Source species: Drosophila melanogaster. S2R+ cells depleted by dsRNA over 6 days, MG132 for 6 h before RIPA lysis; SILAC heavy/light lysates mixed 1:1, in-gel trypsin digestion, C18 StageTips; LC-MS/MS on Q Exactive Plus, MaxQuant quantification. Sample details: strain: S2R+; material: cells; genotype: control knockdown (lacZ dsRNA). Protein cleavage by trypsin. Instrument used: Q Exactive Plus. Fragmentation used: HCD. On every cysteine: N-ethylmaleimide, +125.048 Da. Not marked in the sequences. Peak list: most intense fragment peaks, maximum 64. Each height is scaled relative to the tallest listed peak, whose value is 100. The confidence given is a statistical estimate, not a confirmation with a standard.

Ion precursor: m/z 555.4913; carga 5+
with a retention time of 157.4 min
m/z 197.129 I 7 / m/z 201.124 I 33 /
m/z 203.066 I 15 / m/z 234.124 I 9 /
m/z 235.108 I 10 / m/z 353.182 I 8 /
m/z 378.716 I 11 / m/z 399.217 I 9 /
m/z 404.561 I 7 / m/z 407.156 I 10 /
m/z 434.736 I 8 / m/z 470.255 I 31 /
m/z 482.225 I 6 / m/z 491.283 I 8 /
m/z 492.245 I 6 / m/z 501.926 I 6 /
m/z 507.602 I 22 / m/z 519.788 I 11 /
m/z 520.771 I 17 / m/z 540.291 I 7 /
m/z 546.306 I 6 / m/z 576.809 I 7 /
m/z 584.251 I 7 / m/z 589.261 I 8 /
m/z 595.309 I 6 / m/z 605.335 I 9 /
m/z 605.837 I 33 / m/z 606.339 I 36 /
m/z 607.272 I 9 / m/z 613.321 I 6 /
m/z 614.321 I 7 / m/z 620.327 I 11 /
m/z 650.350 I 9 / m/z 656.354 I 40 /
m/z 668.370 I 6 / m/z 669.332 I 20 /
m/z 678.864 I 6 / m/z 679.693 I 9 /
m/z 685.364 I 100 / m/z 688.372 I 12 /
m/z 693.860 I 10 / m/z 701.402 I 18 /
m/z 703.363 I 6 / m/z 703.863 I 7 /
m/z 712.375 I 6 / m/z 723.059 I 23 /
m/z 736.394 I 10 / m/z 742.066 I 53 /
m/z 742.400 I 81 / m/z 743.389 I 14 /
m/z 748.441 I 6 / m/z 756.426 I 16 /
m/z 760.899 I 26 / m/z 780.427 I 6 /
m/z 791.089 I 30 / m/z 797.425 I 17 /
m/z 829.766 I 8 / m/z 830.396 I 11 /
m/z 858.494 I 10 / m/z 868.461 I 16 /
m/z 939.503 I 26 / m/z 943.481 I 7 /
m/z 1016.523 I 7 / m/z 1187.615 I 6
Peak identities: 540.291 [y4]; 669.332 [y5 +E]; 797.425 [y6 +K]; 399.217 [y6++]; 868.461 [y7 +A]; 434.736 [y7++]; 939.503 [y8 +A]; 470.255 [y8++]; 519.788 [y9++ +V]; 576.809 [y10++ +N]; 620.327 [y11++ +S]; 693.860 [y12++ +F]; 656.354 [y17+++]; 685.364 [y18+++ +S]; 723.059 [y19+++ +I]; 742.066 [y20+++ +G]; 791.089 [y21+++ +F]; 201.124 [b2 +TV]; 607.272 [b6]; 589.261 [b6-H2O]; 203.066 [internal SD]; 235.108 [internal FS]; 407.156 [internal SDFG]; 742.400 [y20+++ isotope]
Candidate sequences:
#1 TVSDFGISPDRVIFSNVAAKEEHVR - 0.99
Error: +0.2 ppm
Matched intensity: 58%
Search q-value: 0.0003
Organism: Drosophila melanogaster
Observed mass: 2772.420 Da